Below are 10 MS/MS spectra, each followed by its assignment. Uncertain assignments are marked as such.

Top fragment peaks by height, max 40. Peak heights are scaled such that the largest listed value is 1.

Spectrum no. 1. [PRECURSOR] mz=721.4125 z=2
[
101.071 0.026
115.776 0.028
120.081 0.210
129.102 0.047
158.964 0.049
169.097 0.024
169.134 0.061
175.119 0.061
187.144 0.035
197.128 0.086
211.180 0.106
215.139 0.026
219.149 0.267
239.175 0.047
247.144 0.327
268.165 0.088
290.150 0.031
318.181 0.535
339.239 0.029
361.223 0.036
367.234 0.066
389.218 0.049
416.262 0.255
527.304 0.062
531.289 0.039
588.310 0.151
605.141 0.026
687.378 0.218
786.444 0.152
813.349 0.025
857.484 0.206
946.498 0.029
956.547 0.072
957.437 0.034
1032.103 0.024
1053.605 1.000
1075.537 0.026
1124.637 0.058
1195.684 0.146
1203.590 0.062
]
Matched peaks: 175.119 y1+ +R; 416.262 y4+ +GAI; 531.289 y5+ +N(deam); 588.310 y6+ +G; 687.378 y7+ +V; 786.444 y8+ +V; 857.484 y9+ +A; 956.547 y10+ +V; 1053.605 y11+ +P; 527.304 y11++; 1124.637 y12+ +A; 1195.684 y13+ +A; 247.144 b2+ +FV; 318.181 b3+ +A; 389.218 b4+ +A; 219.149 a2+; 361.223 a4+; 169.097 internal-AP; 169.134 internal-PV-CO; 197.128 internal-PV; 268.165 internal-APV; 367.234 internal-PVAV; 120.081 imm. F
Suggested sequence: FVAAPVAVVGN(deam)GAIR
Match confidence: firm
Alternative assignments: n/a

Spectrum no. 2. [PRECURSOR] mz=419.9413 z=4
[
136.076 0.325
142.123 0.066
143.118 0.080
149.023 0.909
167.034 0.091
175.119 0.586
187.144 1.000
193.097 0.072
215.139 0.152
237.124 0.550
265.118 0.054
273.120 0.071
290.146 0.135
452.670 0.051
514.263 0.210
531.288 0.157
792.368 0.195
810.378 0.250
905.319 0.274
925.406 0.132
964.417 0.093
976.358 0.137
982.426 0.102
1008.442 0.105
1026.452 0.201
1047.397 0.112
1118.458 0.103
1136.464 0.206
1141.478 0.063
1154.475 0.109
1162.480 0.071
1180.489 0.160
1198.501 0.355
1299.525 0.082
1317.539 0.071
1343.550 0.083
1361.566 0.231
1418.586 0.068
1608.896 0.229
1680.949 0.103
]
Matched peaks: 175.119 y1+ +R; 290.146 y2+ +D; 531.288 y4+ +QL; 925.406 y8+; 1026.452 y9+ +T; 1141.478 y10+ +D; 1198.501 y11+ +G; 1361.566 y12+ +Y; 215.139 b2+ +TL; 905.319 b8+; 976.358 b9+ +A; 1047.397 b10+ +A; 273.120 y2-NH3+; 514.263 y4-NH3+; 1008.442 y9-H2O+; 1180.489 y11-H2O+; 1343.550 y12-H2O+; 187.144 a2+; 237.124 internal-TY-CO; 265.118 internal-TY; 136.076 imm. Y
Suggested sequence: TLTYGDTDAAVQLDR, carrying a calcium ion in place of two protons (+37.947 Da) at an undetermined site
Match confidence: good
Alternative assignments: n/a

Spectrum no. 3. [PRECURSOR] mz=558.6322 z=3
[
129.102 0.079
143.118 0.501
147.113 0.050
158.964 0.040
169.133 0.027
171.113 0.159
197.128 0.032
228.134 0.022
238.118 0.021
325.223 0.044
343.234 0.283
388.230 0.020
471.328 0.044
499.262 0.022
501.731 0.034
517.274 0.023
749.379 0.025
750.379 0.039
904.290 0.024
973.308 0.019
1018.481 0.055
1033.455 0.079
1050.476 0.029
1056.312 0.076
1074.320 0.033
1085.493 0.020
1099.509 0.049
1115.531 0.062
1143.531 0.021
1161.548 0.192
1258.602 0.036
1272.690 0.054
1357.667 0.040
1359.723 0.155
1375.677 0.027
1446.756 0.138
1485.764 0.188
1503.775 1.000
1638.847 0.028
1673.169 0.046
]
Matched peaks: 147.113 y1+ +K; 343.234 y3+ +PV; 471.328 y4+ +K; 1272.690 y12+; 1359.723 y13+ +S; 1446.756 y14+ +S; 1503.775 y15+ +G; 171.113 b2+ +GL; 228.134 b3+ +G; 1033.455 b11+; 129.102 y1-H2O+; 325.223 y3-H2O+; 1485.764 y15-H2O+; 143.118 a2+; 169.133 internal-PV-CO; 197.128 internal-PV
Suggested sequence: GLGSSSDRDGTAVKPVK
Match confidence: firm
Alternative assignments: n/a

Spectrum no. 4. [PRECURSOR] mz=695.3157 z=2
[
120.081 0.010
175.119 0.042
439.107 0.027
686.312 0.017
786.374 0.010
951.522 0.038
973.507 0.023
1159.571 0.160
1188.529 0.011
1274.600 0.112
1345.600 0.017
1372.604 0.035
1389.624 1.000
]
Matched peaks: 175.119 y1+ +R; 951.522 y9+; 1159.571 y11+ +AD(na); 1274.600 y12+ +D; 439.107 b4+; 686.312 prec-H2O++; 1389.624 prec+; 120.081 imm. F
Suggested sequence: DDADAVSVTFTAR plus a sodium ion in place of a proton (+21.982 Da), site not determined
Match confidence: tentative
Alternative assignments: n/a

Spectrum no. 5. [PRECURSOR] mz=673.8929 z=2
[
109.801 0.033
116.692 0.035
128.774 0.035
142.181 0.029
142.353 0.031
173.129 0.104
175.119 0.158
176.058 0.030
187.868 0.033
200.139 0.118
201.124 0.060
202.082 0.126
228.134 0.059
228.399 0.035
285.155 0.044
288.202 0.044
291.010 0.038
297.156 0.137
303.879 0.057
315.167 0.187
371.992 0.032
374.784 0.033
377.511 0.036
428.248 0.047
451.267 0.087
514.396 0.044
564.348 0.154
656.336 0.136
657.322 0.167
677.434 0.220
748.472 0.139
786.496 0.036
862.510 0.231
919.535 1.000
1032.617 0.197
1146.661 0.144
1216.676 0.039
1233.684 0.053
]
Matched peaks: 175.119 y1+ +R; 288.202 y2+ +I; 451.267 y3+ +Y; 564.348 y4+ +L; 677.434 y5+ +I; 748.472 y6+ +A; 862.510 y7+ +N; 919.535 y8+ +G; 1032.617 y9+ +L; 1146.661 y10+ +N; 1233.684 y11+ +S; 201.124 b2+ +IS; 315.167 b3+ +N; 428.248 b4+ +L; 1216.676 y11-NH3+; 297.156 b3-H2O+; 173.129 a2+; 200.139 internal-NL-CO; 202.082 internal-SN; 228.134 internal-NL; 285.155 internal-NLG
Suggested sequence: ISNLGNAILYIR
Match confidence: firm
Alternative assignments: n/a

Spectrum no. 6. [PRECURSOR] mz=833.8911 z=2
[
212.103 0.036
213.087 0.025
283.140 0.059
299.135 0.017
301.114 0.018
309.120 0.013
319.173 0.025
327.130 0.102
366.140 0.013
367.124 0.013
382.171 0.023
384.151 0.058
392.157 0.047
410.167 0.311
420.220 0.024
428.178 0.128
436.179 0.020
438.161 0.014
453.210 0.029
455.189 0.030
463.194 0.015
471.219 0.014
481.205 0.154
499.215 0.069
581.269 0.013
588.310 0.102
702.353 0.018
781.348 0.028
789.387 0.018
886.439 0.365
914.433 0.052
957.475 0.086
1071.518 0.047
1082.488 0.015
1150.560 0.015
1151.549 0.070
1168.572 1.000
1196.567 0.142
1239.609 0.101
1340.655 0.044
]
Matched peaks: no assignments
Suggested sequence: ALEMIYEFTSGDLR and a sodium ion in place of a proton (+21.982 Da), position not fixed by the fragments
Match confidence: tentative
Alternative assignments: n/a

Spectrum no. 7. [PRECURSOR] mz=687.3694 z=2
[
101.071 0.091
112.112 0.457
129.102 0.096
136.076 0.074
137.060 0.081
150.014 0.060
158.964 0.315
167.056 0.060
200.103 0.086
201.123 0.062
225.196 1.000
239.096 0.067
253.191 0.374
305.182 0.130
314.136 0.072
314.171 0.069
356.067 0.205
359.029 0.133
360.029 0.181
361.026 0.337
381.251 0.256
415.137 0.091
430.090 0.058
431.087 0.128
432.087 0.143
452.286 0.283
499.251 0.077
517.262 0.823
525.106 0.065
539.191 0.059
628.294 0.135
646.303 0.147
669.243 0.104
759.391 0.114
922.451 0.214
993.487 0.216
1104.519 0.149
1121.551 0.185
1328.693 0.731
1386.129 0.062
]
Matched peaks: 305.182 y3+ +TGK; 517.262 y5+ +PD; 646.303 y6+ +E; 759.391 y7+ +I; 922.451 y8+ +Y; 993.487 y9+ +A; 1121.551 y10+ +Q; 253.191 b2+ +(+26)-LL; 381.251 b3+ +Q; 452.286 b4+ +A; 129.102 y1-H2O+; 499.251 y5-H2O+; 628.294 y6-H2O+; 1104.519 y10-NH3+; 112.112 a1+; 225.196 a2+; 200.103 internal-QA; 314.136 internal-PDT; 101.071 imm. Q; 136.076 imm. Y
Suggested sequence: (+26)-LLQAYIEPDTGK
Match confidence: fair
Alternative assignments: n/a

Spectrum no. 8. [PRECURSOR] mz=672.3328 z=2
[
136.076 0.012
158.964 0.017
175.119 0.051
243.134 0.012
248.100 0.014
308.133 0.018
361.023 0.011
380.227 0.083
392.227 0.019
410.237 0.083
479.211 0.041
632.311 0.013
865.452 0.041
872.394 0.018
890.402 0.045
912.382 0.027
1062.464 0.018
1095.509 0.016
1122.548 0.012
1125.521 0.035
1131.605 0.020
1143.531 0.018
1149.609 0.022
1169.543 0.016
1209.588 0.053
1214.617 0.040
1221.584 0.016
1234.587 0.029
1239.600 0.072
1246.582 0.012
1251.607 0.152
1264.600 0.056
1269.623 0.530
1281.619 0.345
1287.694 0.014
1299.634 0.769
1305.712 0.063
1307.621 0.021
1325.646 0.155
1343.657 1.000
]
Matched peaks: no assignments
Suggested sequence: not identified

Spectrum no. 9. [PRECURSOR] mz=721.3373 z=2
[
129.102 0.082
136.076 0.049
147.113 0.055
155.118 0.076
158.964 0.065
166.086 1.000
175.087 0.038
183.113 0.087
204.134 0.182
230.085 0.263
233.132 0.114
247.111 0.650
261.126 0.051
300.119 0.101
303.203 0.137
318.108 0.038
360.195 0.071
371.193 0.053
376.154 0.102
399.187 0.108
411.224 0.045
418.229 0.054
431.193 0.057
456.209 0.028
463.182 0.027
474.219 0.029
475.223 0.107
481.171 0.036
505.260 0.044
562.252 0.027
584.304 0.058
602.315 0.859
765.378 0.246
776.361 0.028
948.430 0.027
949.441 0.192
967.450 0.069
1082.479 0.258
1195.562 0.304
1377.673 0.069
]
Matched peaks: 147.113 y1+ +K; 204.134 y2+ +G; 303.203 y3+ +V; 418.229 y4+ +D; 505.260 y5+ +S; 602.315 y6+ +P; 765.378 y7+ +Y; 967.450 y8+ +W(ox); 1082.479 y9+ +D; 1195.562 y10+ +I; 247.111 b2+ +VM(ox); 360.195 b3+ +I; 475.223 b4+ +D; 129.102 y1-H2O+; 584.304 y6-H2O+; 949.441 y8-H2O+; 183.113 b2-CH4SO+; 411.224 b4-CH4SO+; 776.361 b6-CH4SO+; 233.132 internal-M(ox)I-CO; 261.126 internal-M(ox)I; 300.119 internal-PSD; 318.108 internal-DW(ox); 376.154 internal-M(ox)ID; 399.187 internal-PSDV; 431.193 internal-IDW(ox); 456.209 internal-PSDVG; 463.182 internal-YPSD; 481.171 internal-DW(ox)Y; 136.076 imm. Y
Suggested sequence: VM(ox)IDW(ox)YPSDVGK
Match confidence: good
Alternative assignments: n/a

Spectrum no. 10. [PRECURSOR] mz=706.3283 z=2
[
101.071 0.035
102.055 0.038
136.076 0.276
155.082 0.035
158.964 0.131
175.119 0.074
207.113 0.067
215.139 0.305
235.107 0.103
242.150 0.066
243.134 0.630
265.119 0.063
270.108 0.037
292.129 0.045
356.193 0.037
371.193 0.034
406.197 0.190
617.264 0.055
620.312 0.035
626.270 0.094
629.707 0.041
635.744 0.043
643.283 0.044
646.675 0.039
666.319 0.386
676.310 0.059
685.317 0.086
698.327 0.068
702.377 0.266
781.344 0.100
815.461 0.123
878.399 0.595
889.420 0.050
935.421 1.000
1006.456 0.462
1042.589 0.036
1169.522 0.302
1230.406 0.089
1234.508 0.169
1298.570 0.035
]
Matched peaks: 175.119 y1+ +R; 666.319 y6+; 781.344 y7+ +D; 878.399 y8+ +P; 935.421 y9+ +G; 1006.456 y10+ +A; 1169.522 y11+ +Y; 1298.570 y12+ +E; 243.134 b2+ +IE; 406.197 b3+ +Y; 215.139 a2+; 155.082 internal-GP; 207.113 internal-YA-CO; 235.107 internal-YA; 270.108 internal-GPD; 292.129 internal-YAG; 102.055 imm. E; 136.076 imm. Y
Suggested sequence: IEYAGPDGT(fo)FGTR
Match confidence: tentative
Alternative assignments: IEYAGPDGTFGT(fo)R, tentative

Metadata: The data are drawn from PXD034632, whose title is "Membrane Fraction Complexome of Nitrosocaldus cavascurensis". Species sampled: Candidatus Nitrosocaldus cavascurensis. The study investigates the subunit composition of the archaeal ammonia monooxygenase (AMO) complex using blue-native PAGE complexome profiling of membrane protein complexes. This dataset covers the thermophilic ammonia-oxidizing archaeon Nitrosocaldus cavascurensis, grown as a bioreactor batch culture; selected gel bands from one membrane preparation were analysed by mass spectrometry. Digestion of the proteins employed trypsin. The measurements were made on Q Exactive HF. Note that fragments of known charge are reported as if singly charged.